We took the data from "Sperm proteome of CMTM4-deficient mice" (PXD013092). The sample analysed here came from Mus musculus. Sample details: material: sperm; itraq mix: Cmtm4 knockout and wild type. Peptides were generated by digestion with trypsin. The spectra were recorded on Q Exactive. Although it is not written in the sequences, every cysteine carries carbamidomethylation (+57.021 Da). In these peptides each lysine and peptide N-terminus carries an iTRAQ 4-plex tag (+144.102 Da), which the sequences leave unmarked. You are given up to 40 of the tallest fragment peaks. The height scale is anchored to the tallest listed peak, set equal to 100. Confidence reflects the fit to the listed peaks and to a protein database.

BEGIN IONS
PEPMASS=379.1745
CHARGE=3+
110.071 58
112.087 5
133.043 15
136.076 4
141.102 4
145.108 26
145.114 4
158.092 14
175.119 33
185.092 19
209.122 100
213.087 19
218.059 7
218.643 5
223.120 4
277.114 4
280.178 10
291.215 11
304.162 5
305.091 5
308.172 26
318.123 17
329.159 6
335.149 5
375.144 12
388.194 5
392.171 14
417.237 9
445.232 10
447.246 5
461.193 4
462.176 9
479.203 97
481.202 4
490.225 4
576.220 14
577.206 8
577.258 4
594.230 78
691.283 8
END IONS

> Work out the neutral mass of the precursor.
M = (m/z − 1.00728) × 3 = 1134.502 Da.

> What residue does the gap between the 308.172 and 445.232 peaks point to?
The step is 137.060; histidine (H) has residue mass 137.059 and matches it.

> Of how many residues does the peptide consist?
Number of residues: 8.

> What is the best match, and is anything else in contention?
1. YHPDSGCR, probability 99%

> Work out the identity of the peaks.
479.203 (y4) | 594.230 (y5) | 110.071 (immonium H) | 175.119 (y1) | 145.108 (intact tag) | 308.172 (b1) | 213.087 (internal PD) | 185.092 (internal PD-CO) | 318.123 (y2-NH3) | 133.043 (immonium C(cam)) | 576.220 (y5-H2O) | 392.171 (y3) | 158.092 (y1-NH3) | 375.144 (y3-NH3) | 280.178 (a1) | 445.232 (b2) | 417.237 (a2) | 462.176 (y4-NH3) | 691.283 (y6) | 577.206 (y5-NH3) | 218.059 (internal GC) | 329.159 (b4^2) | 305.091 (internal SGC) | 112.087 (immonium R-NH3) | 335.149 (y2) | 136.076 (immonium Y) | 481.202 (b7^2) | 461.193 (y4-H2O) | 223.120 (b2^2)

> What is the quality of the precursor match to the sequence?
The error is +1.6 ppm relative to the theoretical m/z of 379.1739.

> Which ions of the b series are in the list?
b1, b2, b4 and b7.

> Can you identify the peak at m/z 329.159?
Ion b4^2 is the peak at m/z 329.159: the first 4 residues (YHPD), charge 2+.